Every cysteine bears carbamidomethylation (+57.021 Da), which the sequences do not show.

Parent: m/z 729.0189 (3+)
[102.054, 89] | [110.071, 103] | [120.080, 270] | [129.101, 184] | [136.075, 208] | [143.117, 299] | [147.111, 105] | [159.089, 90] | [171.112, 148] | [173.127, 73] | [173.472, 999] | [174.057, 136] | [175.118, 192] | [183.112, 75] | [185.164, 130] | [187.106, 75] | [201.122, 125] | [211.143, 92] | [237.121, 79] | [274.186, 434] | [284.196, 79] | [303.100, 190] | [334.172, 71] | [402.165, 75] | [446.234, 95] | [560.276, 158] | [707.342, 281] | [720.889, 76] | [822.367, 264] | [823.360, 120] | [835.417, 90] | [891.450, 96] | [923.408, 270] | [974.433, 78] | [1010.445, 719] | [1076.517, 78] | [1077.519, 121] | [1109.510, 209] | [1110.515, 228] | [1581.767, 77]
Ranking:
#1 GILGYTEDQVVSTDFNGDVR [very strong]
Formula: C94H145N25O35
Calculated mass: 2184.0335 Da
Matched intensity: 57%
Bonds covered: 11 of 19
Ions assigned: imm(E) = 102.054 | imm(F) = 120.080 | imm(Y) = 136.075 | a2 = 143.117 | b2 = 171.112 | y1 = 175.118 | VS internal = 187.106 | y2 = 274.186 | b3 = 284.196 | LGY internal = 334.172 | y4 = 446.234 | y5 = 560.276 | y6 = 707.342 | y7 = 822.367 | y8 = 923.408 | y9 = 1010.445 | b10 = 1076.517 | y10 = 1109.510 | y10 13C = 1110.515

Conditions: The sample under study is from Labeo rohita. Sample details: material: intestine tissue; treatment: vehicle (PBS injection); time: 48 hours post infection. The digesting enzyme was trypsin. How were the spectra acquired? On Orbitrap Fusion, using HCD.